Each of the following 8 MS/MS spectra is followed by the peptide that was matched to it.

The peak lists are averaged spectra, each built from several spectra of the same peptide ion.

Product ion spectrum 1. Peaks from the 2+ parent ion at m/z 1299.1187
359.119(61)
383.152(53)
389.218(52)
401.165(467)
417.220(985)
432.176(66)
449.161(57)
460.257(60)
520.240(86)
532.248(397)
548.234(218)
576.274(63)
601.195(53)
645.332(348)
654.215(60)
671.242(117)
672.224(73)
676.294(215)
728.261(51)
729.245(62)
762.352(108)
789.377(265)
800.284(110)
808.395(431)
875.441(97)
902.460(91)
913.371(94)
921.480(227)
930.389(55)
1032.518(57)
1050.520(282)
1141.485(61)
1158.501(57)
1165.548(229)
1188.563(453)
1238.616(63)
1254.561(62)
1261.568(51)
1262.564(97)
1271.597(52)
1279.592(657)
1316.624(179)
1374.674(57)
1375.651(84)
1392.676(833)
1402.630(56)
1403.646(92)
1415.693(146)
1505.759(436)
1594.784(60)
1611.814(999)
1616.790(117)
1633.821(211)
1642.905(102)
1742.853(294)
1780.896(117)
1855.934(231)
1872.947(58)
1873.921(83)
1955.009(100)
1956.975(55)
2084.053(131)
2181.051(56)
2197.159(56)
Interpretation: EMRDDVAFQIINDELYLDGNAR (firm)
PTMs: none | Molecular formula: C111H173N31O39S | Explained intensity: 53%
Fragment annotation:
359.119(61) (NDE internal)
383.152(53) (n/a)
389.218(52) (FQI internal)
401.165(467) (DDVA internal)
417.220(985) (y_4)
432.176(66) (n/a)
449.161(57) (n/a)
460.257(60) (AFQI internal)
520.240(86) (n/a)
532.248(397) (y_5)
548.234(218) (n/a)
576.274(63) (n/a)
601.195(53) (n/a)
645.332(348) (y_6)
654.215(60) (n/a)
671.242(117) (n/a)
672.224(73) (n/a)
676.294(215) (n/a)
728.261(51) (n/a)
729.245(62) (n/a)
762.352(108) (n/a)
789.377(265) (n/a)
800.284(110) (n/a)
808.395(431) (y_7)
875.441(97) (n/a)
902.460(91) (n/a)
913.371(94) (n/a)
921.480(227) (y_8)
930.389(55) (n/a)
1032.518(57) (y_9-H2O)
1050.520(282) (y_9)
1141.485(61) (n/a)
1158.501(57) (n/a)
1165.548(229) (y_10)
1188.563(453) (n/a)
1238.616(63) (n/a)
1254.561(62) (n/a)
1261.568(51) (n/a)
1262.564(97) (y_11-NH3)
1271.597(52) (n/a)
1279.592(657) (y_11)
1316.624(179) (n/a)
1374.674(57) (y_12-H2O)
1375.651(84) (y_12-NH3)
1392.676(833) (y_12)
1402.630(56) (n/a)
1403.646(92) (n/a)
1415.693(146) (n/a)
1505.759(436) (y_13)
1594.784(60) (n/a)
1611.814(999) (n/a)
1616.790(117) (y_14-NH3)
1633.821(211) (y_14)
1642.905(102) (n/a)
1742.853(294) (n/a)
1780.896(117) (y_15)
1855.934(231) (n/a)
1872.947(58) (n/a)
1873.921(83) (n/a)
1955.009(100) (n/a)
1956.975(55) (n/a)
2084.053(131) (n/a)
2181.051(56) (n/a)
2197.159(56) (n/a)

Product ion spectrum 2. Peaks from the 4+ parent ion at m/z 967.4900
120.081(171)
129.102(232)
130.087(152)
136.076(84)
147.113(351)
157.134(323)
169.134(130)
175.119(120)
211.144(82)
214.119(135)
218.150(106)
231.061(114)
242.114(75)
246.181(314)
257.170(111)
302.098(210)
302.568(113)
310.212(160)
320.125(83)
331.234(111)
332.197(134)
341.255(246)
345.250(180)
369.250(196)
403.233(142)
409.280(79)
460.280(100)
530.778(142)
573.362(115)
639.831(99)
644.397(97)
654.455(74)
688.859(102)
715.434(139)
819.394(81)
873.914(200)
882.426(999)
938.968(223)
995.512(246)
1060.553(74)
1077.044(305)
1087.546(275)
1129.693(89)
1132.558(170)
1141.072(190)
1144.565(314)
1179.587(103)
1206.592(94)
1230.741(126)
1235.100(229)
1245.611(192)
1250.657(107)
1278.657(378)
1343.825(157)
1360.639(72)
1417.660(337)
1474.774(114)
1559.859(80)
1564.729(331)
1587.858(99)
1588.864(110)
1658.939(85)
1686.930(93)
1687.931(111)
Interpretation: E(-18.01)DGRQINGADYLAAPVPGKALAIFGDTGPC(+57.02)DAALELAK (good)
PTMs: cyclisation to pyroglutamate on E1 and carbamidomethylation on C30 | Molecular formula: C170H268N46O55S | Explained intensity: 33%
Fragment annotation:
120.081(171) (Imm-F)
129.102(232) (y_1-H2O)
130.087(152) (y_1-NH3)
136.076(84) (Imm-Y)
147.113(351) (y_1)
157.134(323) (n/a)
169.134(130) (n/a)
175.119(120) (n/a)
211.144(82) (n/a)
214.119(135) (n/a)
218.150(106) (y_2)
231.061(114) (n/a)
242.114(75) (n/a)
246.181(314) (n/a)
257.170(111) (n/a)
302.098(210) (n/a)
302.568(113) (n/a)
310.212(160) (n/a)
320.125(83) (FGD internal)
331.234(111) (y_3)
332.197(134) (AIF internal)
341.255(246) (n/a)
345.250(180) (n/a)
369.250(196) (ALAI internal)
403.233(142) (n/a)
409.280(79) (n/a)
460.280(100) (y_4)
530.778(142) (n/a)
573.362(115) (y_5)
639.831(99) (n/a)
644.397(97) (y_6)
654.455(74) (n/a)
688.859(102) (n/a)
715.434(139) (y_7)
819.394(81) (n/a)
873.914(200) (n/a)
882.426(999) (n/a)
938.968(223) (n/a)
995.512(246) (n/a)
1060.553(74) (n/a)
1077.044(305) (n/a)
1087.546(275) (y_10)
1129.693(89) (n/a)
1132.558(170) (n/a)
1141.072(190) (n/a)
1144.565(314) (y_11)
1179.587(103) (n/a)
1206.592(94) (n/a)
1230.741(126) (n/a)
1235.100(229) (n/a)
1245.611(192) (y_12)
1250.657(107) (n/a)
1278.657(378) (n/a)
1343.825(157) (n/a)
1360.639(72) (y_13)
1417.660(337) (y_14)
1474.774(114) (n/a)
1559.859(80) (n/a)
1564.729(331) (y_15)
1587.858(99) (n/a)
1588.864(110) (n/a)
1658.939(85) (n/a)
1686.930(93) (n/a)
1687.931(111) (n/a)

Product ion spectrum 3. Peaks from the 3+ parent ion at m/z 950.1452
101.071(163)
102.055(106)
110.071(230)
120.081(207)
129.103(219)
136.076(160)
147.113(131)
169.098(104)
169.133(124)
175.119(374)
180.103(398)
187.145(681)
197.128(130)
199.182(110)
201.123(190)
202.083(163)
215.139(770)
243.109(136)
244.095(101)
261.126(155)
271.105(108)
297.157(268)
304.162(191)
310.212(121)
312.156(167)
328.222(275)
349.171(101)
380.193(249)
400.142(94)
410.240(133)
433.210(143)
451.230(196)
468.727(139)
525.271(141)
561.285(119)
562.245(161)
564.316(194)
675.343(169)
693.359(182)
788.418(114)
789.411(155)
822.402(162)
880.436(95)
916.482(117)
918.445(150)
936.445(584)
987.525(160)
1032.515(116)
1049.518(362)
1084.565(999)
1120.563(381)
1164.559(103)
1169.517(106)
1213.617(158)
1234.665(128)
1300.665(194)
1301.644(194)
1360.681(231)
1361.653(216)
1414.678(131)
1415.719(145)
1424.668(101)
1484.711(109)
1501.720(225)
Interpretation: ELHALEENLAIISN(+0.98)SEPAQLLEEER (firm)
PTMs: deamidation on N14 | Molecular formula: C122H198N32O46 | Explained intensity: 59%
Fragment annotation:
101.071(163) (Imm-Q)
102.055(106) (a_1)
110.071(230) (Imm-H)
120.081(207) (n/a)
129.103(219) (n/a)
136.076(160) (n/a)
147.113(131) (n/a)
169.098(104) (PA internal)
169.133(124) (n/a)
175.119(374) (y_1)
180.103(398) (n/a)
187.145(681) (n/a)
197.128(130) (n/a)
199.182(110) (n/a)
201.123(190) (IS internal)
202.083(163) (n/a)
215.139(770) (a_2)
243.109(136) (n/a)
244.095(101) (EN internal)
261.126(155) (n/a)
271.105(108) (n/a)
297.157(268) (PAQ internal)
304.162(191) (y_2)
310.212(121) (n/a)
312.156(167) (n/a)
328.222(275) (n/a)
349.171(101) (n/a)
380.193(249) (b_3)
400.142(94) (n/a)
410.240(133) (PAQL internal)
433.210(143) (y_3)
451.230(196) (b_4)
468.727(139) (b_8 2+)
525.271(141) (b_9 2+)
561.285(119) (n/a)
562.245(161) (y_4)
564.316(194) (b_5)
675.343(169) (y_5)
693.359(182) (b_6)
788.418(114) (y_6)
789.411(155) (n/a)
822.402(162) (b_7)
880.436(95) (n/a)
916.482(117) (y_7)
918.445(150) (b_8-H2O)
936.445(584) (b_8)
987.525(160) (y_8)
1032.515(116) (b_9-NH3)
1049.518(362) (b_9)
1084.565(999) (y_9)
1120.563(381) (b_10)
1164.559(103) (n/a)
1169.517(106) (n/a)
1213.617(158) (y_10)
1234.665(128) (n/a)
1300.665(194) (y_11)
1301.644(194) (n/a)
1360.681(231) (n/a)
1361.653(216) (n/a)
1414.678(131) (n/a)
1415.719(145) (n/a)
1424.668(101) (n/a)
1484.711(109) (y_13-H2O)
1501.720(225) (n/a)

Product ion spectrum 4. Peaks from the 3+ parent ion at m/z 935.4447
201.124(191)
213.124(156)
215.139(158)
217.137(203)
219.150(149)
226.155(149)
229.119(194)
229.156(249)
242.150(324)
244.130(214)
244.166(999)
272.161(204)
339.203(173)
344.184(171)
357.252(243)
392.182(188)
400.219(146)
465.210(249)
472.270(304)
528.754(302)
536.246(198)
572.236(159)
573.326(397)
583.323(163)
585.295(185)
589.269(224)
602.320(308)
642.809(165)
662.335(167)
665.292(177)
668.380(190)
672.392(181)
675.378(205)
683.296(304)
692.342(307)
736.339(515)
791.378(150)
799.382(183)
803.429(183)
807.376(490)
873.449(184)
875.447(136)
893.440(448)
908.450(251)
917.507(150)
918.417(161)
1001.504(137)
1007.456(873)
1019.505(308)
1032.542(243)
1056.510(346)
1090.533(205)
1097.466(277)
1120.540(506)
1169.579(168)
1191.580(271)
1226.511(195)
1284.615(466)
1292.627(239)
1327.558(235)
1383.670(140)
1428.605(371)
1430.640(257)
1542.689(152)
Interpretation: E(-18.01)PGAQAEPLYLDVM(+15.99)TALAEAFNNGER (good)
PTMs: cyclisation to pyroglutamate on E1 and oxidation on M14 | Molecular formula: C122H186N32O42S | Explained intensity: 27%
Fragment annotation:
201.124(191) (n/a)
213.124(156) (n/a)
215.139(158) (n/a)
217.137(203) (n/a)
219.150(149) (n/a)
226.155(149) (n/a)
229.119(194) (n/a)
229.156(249) (n/a)
242.150(324) (n/a)
244.130(214) (n/a)
244.166(999) (n/a)
272.161(204) (n/a)
339.203(173) (n/a)
344.184(171) (n/a)
357.252(243) (n/a)
392.182(188) (YLD internal)
400.219(146) (n/a)
465.210(249) (b_5)
472.270(304) (n/a)
528.754(302) (n/a)
536.246(198) (b_6)
572.236(159) (n/a)
573.326(397) (n/a)
583.323(163) (n/a)
585.295(185) (n/a)
589.269(224) (y_5)
602.320(308) (PLYLD internal)
642.809(165) (n/a)
662.335(167) (n/a)
665.292(177) (b_7)
668.380(190) (n/a)
672.392(181) (n/a)
675.378(205) (n/a)
683.296(304) (n/a)
692.342(307) (n/a)
736.339(515) (y_6)
791.378(150) (n/a)
799.382(183) (n/a)
803.429(183) (n/a)
807.376(490) (y_7)
873.449(184) (n/a)
875.447(136) (n/a)
893.440(448) (n/a)
908.450(251) (n/a)
917.507(150) (n/a)
918.417(161) (y_8-H2O)
1001.504(137) (n/a)
1007.456(873) (y_9)
1019.505(308) (n/a)
1032.542(243) (n/a)
1056.510(346) (n/a)
1090.533(205) (n/a)
1097.466(277) (n/a)
1120.540(506) (y_10)
1169.579(168) (n/a)
1191.580(271) (y_11)
1226.511(195) (n/a)
1284.615(466) (n/a)
1292.627(239) (y_12)
1327.558(235) (n/a)
1383.670(140) (n/a)
1428.605(371) (n/a)
1430.640(257) (n/a)
1542.689(152) (n/a)

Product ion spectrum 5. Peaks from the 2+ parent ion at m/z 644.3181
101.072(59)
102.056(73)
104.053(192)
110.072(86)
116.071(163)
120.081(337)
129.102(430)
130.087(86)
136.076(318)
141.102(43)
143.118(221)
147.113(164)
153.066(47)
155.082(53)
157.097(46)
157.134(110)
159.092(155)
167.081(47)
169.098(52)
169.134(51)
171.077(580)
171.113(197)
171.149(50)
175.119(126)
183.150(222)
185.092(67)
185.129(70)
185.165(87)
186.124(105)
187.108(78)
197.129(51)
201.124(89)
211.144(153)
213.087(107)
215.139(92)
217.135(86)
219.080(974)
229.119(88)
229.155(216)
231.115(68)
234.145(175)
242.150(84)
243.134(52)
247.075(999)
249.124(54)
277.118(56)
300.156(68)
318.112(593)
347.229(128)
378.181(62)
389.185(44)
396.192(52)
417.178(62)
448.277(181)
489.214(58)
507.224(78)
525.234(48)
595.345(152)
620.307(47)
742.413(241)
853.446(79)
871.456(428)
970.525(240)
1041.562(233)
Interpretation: DMAVEFFTLSK (firm)
PTMs: none | Molecular formula: C59H90N12O18S | Explained intensity: 67%
Fragment annotation:
101.072(59) (n/a)
102.056(73) (Imm-E)
104.053(192) (Imm-M)
110.072(86) (n/a)
116.071(163) (n/a)
120.081(337) (Imm-F)
129.102(430) (y_1-H2O)
130.087(86) (y_1-NH3)
136.076(318) (n/a)
141.102(43) (n/a)
143.118(221) (AV-CO internal)
147.113(164) (y_1)
153.066(47) (n/a)
155.082(53) (n/a)
157.097(46) (n/a)
157.134(110) (n/a)
159.092(155) (n/a)
167.081(47) (n/a)
169.098(52) (n/a)
169.134(51) (n/a)
171.077(580) (n/a)
171.113(197) (AV internal)
171.149(50) (n/a)
175.119(126) (n/a)
183.150(222) (n/a)
185.092(67) (n/a)
185.129(70) (n/a)
185.165(87) (n/a)
186.124(105) (n/a)
187.108(78) (n/a)
197.129(51) (TL-H2O internal)
201.124(89) (LS internal)
211.144(153) (n/a)
213.087(107) (n/a)
215.139(92) (TL internal)
217.135(86) (n/a)
219.080(974) (a_2)
229.119(88) (VE internal)
229.155(216) (n/a)
231.115(68) (FT-H2O internal)
234.145(175) (y_2)
242.150(84) (n/a)
243.134(52) (n/a)
247.075(999) (b_2)
249.124(54) (FT internal)
277.118(56) (EF internal)
300.156(68) (AVE internal)
318.112(593) (b_3)
347.229(128) (y_3)
378.181(62) (FFT-H2O internal)
389.185(44) (a_4)
396.192(52) (FFT internal)
417.178(62) (b_4)
448.277(181) (y_4)
489.214(58) (n/a)
507.224(78) (n/a)
525.234(48) (EFFT internal)
595.345(152) (y_5)
620.307(47) (n/a)
742.413(241) (y_6)
853.446(79) (y_7-H2O)
871.456(428) (y_7)
970.525(240) (y_8)
1041.562(233) (y_9)

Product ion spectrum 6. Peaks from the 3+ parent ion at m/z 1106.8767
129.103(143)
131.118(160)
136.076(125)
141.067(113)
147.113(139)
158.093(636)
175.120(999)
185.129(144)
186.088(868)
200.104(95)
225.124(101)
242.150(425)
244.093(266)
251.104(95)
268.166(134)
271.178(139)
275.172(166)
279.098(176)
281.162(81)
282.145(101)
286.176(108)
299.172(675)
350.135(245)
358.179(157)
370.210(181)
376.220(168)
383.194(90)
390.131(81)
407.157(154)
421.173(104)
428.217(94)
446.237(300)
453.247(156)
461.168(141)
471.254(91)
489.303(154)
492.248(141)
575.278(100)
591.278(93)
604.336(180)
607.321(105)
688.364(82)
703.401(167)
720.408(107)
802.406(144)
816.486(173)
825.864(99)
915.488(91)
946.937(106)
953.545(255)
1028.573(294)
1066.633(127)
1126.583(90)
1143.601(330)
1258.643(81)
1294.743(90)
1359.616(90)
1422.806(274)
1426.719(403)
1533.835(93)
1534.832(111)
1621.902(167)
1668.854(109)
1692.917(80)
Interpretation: DYGNNPLPR(+79.97)LQDYAAQGAEVLHLVDLTGAK (good)
PTMs: phosphorylation on R9 | Molecular formula: C143H225N40O49P | Explained intensity: 32%
Fragment annotation:
129.103(143) (y_1-H2O)
131.118(160) (n/a)
136.076(125) (Imm-Y)
141.067(113) (n/a)
147.113(139) (y_1)
158.093(636) (n/a)
175.120(999) (n/a)
185.129(144) (n/a)
186.088(868) (n/a)
200.104(95) (n/a)
225.124(101) (n/a)
242.150(425) (n/a)
244.093(266) (n/a)
251.104(95) (a_2)
268.166(134) (n/a)
271.178(139) (n/a)
275.172(166) (y_3)
279.098(176) (b_2)
281.162(81) (n/a)
282.145(101) (n/a)
286.176(108) (n/a)
299.172(675) (n/a)
350.135(245) (DYA internal)
358.179(157) (n/a)
370.210(181) (n/a)
376.220(168) (y_4)
383.194(90) (n/a)
390.131(81) (n/a)
407.157(154) (QDY internal)
421.173(104) (DYAA internal)
428.217(94) (n/a)
446.237(300) (n/a)
453.247(156) (n/a)
461.168(141) (n/a)
471.254(91) (n/a)
489.303(154) (y_5)
492.248(141) (n/a)
575.278(100) (PR(+79.97)LQ internal)
591.278(93) (n/a)
604.336(180) (y_6)
607.321(105) (n/a)
688.364(82) (n/a)
703.401(167) (y_7)
720.408(107) (n/a)
802.406(144) (n/a)
816.486(173) (y_8)
825.864(99) (n/a)
915.488(91) (n/a)
946.937(106) (n/a)
953.545(255) (y_9)
1028.573(294) (n/a)
1066.633(127) (y_10)
1126.583(90) (n/a)
1143.601(330) (n/a)
1258.643(81) (n/a)
1294.743(90) (y_12)
1359.616(90) (n/a)
1422.806(274) (y_14)
1426.719(403) (y_26-NH3 2+)
1533.835(93) (y_15-NH3)
1534.832(111) (y_15-NH3 M+1)
1621.902(167) (y_16)
1668.854(109) (n/a)
1692.917(80) (y_17)

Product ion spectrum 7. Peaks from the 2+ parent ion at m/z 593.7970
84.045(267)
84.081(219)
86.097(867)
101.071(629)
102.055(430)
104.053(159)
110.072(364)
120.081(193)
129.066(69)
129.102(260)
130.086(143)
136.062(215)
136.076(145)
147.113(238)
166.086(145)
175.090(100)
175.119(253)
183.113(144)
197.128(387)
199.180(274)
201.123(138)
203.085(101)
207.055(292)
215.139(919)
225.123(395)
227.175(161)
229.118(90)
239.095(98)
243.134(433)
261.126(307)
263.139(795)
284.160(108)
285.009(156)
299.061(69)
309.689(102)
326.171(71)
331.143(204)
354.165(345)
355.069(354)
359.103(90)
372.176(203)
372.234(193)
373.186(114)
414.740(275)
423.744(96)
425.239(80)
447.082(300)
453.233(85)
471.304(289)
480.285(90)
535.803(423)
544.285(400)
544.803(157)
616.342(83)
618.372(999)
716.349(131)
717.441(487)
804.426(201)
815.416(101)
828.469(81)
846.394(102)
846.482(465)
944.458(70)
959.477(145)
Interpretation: ELEVFVRS(+79.97)K (firm)
PTMs: phosphorylation on S8 | Molecular formula: C50H84N13O18P | Explained intensity: 52%
Fragment annotation:
84.045(267) (Imm-E-H2O)
84.081(219) (Imm-K-NH3)
86.097(867) (Imm-L/I)
101.071(629) (n/a)
102.055(430) (a_1)
104.053(159) (n/a)
110.072(364) (n/a)
120.081(193) (Imm-F)
129.066(69) (n/a)
129.102(260) (y_1-H2O)
130.086(143) (y_1-NH3)
136.062(215) (n/a)
136.076(145) (n/a)
147.113(238) (y_1)
166.086(145) (n/a)
175.090(100) (n/a)
175.119(253) (n/a)
183.113(144) (n/a)
197.128(387) (n/a)
199.180(274) (n/a)
201.123(138) (EV-CO internal)
203.085(101) (n/a)
207.055(292) (n/a)
215.139(919) (a_2)
225.123(395) (b_2-H2O)
227.175(161) (n/a)
229.118(90) (EV internal)
239.095(98) (n/a)
243.134(433) (b_2)
261.126(307) (n/a)
263.139(795) (n/a)
284.160(108) (n/a)
285.009(156) (n/a)
299.061(69) (n/a)
309.689(102) (y_5-H3PO4 2+)
326.171(71) (n/a)
331.143(204) (n/a)
354.165(345) (b_3-H2O)
355.069(354) (n/a)
359.103(90) (n/a)
372.176(203) (b_3)
372.234(193) (y_3-H3PO4)
373.186(114) (b_3 M+1)
414.740(275) (n/a)
423.744(96) (y_7-H3PO4 2+)
425.239(80) (n/a)
447.082(300) (n/a)
453.233(85) (b_4-H2O)
471.304(289) (y_4-H3PO4)
480.285(90) (y_8-H3PO4 2+)
535.803(423) (n/a)
544.285(400) (n/a)
544.803(157) (prec-H3PO4 2+)
616.342(83) (n/a)
618.372(999) (y_5-H3PO4)
716.349(131) (y_5)
717.441(487) (y_6-H3PO4)
804.426(201) (n/a)
815.416(101) (y_6)
828.469(81) (n/a)
846.394(102) (n/a)
846.482(465) (y_7-H3PO4)
944.458(70) (y_7)
959.477(145) (n/a)

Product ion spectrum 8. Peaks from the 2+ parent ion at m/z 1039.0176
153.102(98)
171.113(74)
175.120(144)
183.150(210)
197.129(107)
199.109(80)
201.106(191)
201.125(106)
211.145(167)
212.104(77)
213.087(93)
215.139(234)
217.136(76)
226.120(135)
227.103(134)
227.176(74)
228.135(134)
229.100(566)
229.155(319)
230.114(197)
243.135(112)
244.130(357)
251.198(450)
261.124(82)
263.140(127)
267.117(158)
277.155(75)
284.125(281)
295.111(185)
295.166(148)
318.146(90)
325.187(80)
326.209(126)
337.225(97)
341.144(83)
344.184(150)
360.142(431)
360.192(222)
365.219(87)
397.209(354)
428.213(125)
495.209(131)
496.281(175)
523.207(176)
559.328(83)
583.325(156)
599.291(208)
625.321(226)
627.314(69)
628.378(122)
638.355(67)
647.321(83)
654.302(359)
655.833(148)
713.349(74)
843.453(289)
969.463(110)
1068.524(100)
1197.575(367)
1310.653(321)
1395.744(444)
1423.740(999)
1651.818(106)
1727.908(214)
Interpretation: DRPMAVNGQVEILPMMYL (good)
PTMs: none | Molecular formula: C91H149N23O26S3 | Explained intensity: 34%
Fragment annotation:
153.102(98) (n/a)
171.113(74) (n/a)
175.120(144) (n/a)
183.150(210) (n/a)
197.129(107) (n/a)
199.109(80) (n/a)
201.106(191) (n/a)
201.125(106) (n/a)
211.145(167) (n/a)
212.104(77) (n/a)
213.087(93) (n/a)
215.139(234) (n/a)
217.136(76) (n/a)
226.120(135) (n/a)
227.103(134) (n/a)
227.176(74) (n/a)
228.135(134) (n/a)
229.100(566) (n/a)
229.155(319) (n/a)
230.114(197) (n/a)
243.135(112) (n/a)
244.130(357) (n/a)
251.198(450) (n/a)
261.124(82) (n/a)
263.140(127) (n/a)
267.117(158) (n/a)
277.155(75) (y_2-H2O)
284.125(281) (n/a)
295.111(185) (n/a)
295.166(148) (y_2)
318.146(90) (n/a)
325.187(80) (n/a)
326.209(126) (n/a)
337.225(97) (n/a)
341.144(83) (n/a)
344.184(150) (n/a)
360.142(431) (PMM internal)
360.192(222) (n/a)
365.219(87) (n/a)
397.209(354) (n/a)
428.213(125) (n/a)
495.209(131) (n/a)
496.281(175) (n/a)
523.207(176) (PMMY internal)
559.328(83) (n/a)
583.325(156) (n/a)
599.291(208) (b_11 2+)
625.321(226) (n/a)
627.314(69) (n/a)
628.378(122) (n/a)
638.355(67) (n/a)
647.321(83) (b_12-NH3 2+)
654.302(359) (y_5)
655.833(148) (b_12 2+)
713.349(74) (n/a)
843.453(289) (n/a)
969.463(110) (b_9)
1068.524(100) (b_10)
1197.575(367) (b_11)
1310.653(321) (b_12)
1395.744(444) (a_13)
1423.740(999) (b_13)
1651.818(106) (b_15)
1727.908(214) (n/a)

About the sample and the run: The material is from Escherichia coli. Fragmentation method: HCD.